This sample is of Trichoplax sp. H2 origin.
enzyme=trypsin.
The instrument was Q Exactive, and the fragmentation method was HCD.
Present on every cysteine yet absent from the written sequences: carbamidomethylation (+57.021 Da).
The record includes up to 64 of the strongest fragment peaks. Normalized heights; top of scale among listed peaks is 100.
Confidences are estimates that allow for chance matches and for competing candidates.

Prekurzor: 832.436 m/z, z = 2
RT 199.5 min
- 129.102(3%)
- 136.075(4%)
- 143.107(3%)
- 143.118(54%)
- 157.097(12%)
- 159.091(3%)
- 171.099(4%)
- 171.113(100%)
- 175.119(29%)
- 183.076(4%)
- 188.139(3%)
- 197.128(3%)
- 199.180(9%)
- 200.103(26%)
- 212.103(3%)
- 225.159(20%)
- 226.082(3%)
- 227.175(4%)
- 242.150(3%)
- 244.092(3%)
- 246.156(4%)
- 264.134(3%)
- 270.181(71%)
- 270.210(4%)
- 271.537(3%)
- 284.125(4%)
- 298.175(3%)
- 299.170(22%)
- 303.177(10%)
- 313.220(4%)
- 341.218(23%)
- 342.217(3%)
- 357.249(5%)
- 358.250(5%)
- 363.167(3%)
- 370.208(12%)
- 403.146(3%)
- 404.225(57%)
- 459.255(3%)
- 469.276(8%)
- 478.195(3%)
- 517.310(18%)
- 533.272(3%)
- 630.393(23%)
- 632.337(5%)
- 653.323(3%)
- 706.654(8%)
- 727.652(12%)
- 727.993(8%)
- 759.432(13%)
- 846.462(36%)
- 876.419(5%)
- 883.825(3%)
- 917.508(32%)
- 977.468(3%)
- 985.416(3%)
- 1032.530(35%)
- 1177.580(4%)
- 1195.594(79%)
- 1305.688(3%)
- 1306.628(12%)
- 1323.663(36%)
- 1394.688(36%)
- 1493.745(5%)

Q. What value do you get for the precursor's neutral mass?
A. 1662.857 Da, the result of (m/z minus 1.00728) times 2.

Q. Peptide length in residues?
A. The peptide is 15 residues long.

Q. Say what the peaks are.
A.
| m/z | ion |
|---|---|
| 136.08 | Y immonium |
| 143.12 | a2 |
| 171.11 | b2 |
| 175.12 | y1 |
| 199.18 | internal LI-28 |
| 200.10 | internal AQ |
| 227.18 | internal LI |
| 270.18 | b3 |
| 299.17 | internal VAQ |
| 303.18 | y2 |
| 313.22 | a4 |
| 341.22 | b4 |
| 363.17 | internal AQY |
| 403.15 | internal DASE |
| 404.23 | y3 |
| 459.26 | y8^2+ |
| 469.28 | b5 |
| 478.20 | internal AQYD |
| 517.31 | y4 |
| 630.39 | y5 |
| 632.34 | b6 |
| 653.32 | y11-18^2+ |
| 759.43 | y6 |
| 846.46 | y7 |
| 917.51 | y8 |
| 1032.53 | y9 |
| 1177.58 | y10-18 |
| 1195.59 | y10 |
| 1306.63 | y11-17 |
| 1323.66 | y11 |
| 1394.69 | y12 |
| 1493.75 | y13 |

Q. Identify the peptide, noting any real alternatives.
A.
1. AVVAQYDASELITQR (very strong)

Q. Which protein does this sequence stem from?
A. Prohibitin (TRIADDRAFT_64271, B3S840, Trichoplax adhaerens), residues 129 to 143.

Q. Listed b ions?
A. b2, b3, b4, b5 and b6.

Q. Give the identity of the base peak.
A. The identity of the m/z 171.113 peak is b2: the first 2 residues (AV), charge 1+.